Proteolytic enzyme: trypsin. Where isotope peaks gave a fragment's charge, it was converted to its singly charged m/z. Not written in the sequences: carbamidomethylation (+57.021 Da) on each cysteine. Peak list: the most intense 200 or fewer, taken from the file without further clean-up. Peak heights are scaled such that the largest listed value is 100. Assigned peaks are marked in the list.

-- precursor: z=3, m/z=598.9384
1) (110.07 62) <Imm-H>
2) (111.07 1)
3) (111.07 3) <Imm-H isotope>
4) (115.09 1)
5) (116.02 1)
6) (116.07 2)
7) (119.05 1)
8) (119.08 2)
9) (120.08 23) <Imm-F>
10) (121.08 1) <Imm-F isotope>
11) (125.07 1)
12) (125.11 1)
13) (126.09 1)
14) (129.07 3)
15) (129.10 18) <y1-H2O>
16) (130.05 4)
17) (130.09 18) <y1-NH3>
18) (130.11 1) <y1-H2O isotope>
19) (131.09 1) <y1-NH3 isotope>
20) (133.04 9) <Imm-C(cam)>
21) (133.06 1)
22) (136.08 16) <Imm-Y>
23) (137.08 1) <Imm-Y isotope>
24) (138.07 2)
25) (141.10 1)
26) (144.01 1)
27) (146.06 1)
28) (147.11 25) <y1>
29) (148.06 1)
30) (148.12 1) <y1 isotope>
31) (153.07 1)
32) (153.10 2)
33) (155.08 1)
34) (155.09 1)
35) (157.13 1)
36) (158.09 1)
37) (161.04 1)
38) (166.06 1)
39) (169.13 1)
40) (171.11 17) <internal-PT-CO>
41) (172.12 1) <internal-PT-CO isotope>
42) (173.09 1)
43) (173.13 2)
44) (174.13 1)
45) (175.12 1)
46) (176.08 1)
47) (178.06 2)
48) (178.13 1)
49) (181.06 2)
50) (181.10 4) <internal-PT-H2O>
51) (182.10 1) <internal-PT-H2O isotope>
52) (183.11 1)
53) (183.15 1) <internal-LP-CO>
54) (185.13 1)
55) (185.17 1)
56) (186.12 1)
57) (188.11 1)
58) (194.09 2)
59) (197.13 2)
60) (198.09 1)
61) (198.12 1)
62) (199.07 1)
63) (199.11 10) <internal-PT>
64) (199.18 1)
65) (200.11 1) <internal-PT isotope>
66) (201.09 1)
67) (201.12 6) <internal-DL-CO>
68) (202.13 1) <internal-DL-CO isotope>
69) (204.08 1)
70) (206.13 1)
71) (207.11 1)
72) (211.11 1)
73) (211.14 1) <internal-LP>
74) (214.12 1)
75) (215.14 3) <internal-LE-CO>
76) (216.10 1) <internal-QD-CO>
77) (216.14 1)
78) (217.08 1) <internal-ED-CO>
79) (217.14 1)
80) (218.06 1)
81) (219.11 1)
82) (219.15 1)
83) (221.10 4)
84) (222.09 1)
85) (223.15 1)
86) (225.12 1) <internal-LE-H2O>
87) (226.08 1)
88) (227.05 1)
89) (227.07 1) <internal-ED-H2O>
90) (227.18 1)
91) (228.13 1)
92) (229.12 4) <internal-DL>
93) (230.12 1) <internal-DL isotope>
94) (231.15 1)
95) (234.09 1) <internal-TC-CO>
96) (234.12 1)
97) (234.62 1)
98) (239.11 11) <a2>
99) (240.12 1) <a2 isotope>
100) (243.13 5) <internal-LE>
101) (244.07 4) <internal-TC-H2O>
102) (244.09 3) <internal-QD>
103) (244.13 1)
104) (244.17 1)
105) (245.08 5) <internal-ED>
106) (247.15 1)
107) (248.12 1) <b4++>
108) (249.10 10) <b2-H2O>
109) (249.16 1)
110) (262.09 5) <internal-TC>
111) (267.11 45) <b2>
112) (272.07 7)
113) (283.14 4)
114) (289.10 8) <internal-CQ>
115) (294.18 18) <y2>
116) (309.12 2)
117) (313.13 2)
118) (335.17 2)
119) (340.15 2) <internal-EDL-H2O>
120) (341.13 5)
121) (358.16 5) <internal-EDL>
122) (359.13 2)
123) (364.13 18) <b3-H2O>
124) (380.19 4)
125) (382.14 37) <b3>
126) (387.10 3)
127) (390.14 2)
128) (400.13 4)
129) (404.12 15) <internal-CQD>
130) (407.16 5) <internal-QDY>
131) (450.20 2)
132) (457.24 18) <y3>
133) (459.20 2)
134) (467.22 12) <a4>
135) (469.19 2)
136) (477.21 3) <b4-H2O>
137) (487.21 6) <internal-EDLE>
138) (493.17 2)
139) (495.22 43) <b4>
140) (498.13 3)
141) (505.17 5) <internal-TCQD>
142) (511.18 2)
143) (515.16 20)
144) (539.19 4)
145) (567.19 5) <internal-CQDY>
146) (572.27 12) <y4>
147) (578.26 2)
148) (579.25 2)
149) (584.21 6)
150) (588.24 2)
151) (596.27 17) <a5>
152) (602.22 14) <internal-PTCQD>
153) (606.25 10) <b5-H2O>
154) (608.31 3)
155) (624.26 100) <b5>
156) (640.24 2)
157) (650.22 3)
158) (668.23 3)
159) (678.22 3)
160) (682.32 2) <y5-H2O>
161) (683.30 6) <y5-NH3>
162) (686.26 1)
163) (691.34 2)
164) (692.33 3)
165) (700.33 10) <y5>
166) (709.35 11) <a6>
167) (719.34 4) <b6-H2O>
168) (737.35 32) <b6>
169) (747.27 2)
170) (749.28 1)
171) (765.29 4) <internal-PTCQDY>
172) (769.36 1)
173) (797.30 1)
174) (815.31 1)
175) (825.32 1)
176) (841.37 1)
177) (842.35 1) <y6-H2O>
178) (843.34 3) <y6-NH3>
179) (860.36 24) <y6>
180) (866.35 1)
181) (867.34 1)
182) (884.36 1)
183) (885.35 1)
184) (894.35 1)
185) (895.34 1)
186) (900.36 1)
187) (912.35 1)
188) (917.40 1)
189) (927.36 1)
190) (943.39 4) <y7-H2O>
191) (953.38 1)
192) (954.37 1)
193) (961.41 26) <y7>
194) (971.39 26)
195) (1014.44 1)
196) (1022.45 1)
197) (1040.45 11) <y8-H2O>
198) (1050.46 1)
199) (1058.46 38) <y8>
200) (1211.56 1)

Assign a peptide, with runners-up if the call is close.
HEDLELPTCQDYFK
Match confidence: 0.99
Alternative assignments: -

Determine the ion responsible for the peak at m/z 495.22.
Identity of m/z 495.22: b4 - the first 4 residues (HEDL), charge 1+.

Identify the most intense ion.
Peak at m/z 624.26, assigned b5: the first 5 residues (HEDLE), charge 1+.